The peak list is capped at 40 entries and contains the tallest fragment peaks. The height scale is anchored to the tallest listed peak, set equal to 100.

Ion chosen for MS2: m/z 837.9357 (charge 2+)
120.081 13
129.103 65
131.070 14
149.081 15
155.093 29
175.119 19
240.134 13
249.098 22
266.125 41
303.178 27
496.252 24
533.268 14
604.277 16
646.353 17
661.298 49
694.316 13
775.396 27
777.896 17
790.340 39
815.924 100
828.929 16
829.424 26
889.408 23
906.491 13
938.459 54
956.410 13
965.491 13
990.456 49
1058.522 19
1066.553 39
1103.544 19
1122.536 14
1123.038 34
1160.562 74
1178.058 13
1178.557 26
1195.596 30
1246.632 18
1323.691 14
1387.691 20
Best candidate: TPVRGEEPVFMVTGR
Estimated probability: 0.60
Not ruled out: none in contention
Fragment annotation:
175.12 y1
906.49 y8
965.49 b9
828.93 prec-18^2+
829.42 prec-17^2+
120.08 imm. F
Likely interfering peptide: HQEGEIFDTEKEKYEITEQR (3+), giving b2 266.13, y2 303.18, y4 533.27, y5 646.35, b6 694.32, y6 775.40, y7 938.46, b8 956.41, y8 1066.55, y9 1195.60, y10 1323.69

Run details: Sample source (organism): Homo sapiens. Experimental condition: material: stress granule immunoprecipitate; genotype: FUS P525L; treatment: anti-GFP pull-down (GFP-G3BP1); stress: sodium arsenite 0.5 mM. Digestion: trypsin. Spectra were recorded on Orbitrap Exploris 480 using HCD fragmentation.